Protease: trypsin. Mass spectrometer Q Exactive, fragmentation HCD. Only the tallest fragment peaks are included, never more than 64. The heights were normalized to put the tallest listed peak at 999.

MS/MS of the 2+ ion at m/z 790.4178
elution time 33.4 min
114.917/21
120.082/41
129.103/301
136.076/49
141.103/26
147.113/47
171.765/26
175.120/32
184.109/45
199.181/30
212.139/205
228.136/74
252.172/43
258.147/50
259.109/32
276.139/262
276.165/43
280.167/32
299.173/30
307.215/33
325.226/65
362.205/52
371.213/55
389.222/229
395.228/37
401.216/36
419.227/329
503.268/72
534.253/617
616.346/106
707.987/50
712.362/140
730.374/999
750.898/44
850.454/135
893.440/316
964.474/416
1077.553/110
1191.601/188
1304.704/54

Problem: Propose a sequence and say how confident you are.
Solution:
* M[Oxidation]KLNIAYPVN[Deamidated]GSQK [very strong, 99%]

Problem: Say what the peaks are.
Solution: y7+ = 730.374, y5+ = 534.253, y9+ = 964.474, y4+ = 419.227, y8+ = 893.440, y1-H2O+ = 129.103, b2+ = 276.139, b3+ = 389.222, b2-CH4SO+ = 212.139, y11+ = 1191.601, y7-H2O+ = 712.362, b7+ = 850.454, y10+ = 1077.553, b5+ = 616.346, internal LN = 228.136, b4+ = 503.268, b3-CH4SO+ = 325.226, b3-H2O+ = 371.213, y12+ = 1304.704, y3+ = 362.205, y2-NH3+ = 258.147, imm Y = 136.076, y1+ = 147.113, y4-H2O+ = 401.216, b2-NH3+ = 259.109, internal NIA = 299.173

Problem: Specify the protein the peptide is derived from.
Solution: Small ribosomal subunit protein eS6 (rps6, Q54UU3), residues 1 to 14.

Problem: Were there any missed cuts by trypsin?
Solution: Yes, 1; the enzyme did not cut after K2.

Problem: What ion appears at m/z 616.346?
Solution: The annotation at m/z 616.346 is b5+, which stands for the first 5 residues (MKLNI), charge 1+.

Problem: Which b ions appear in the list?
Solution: b2, b3, b4, b5 and b7.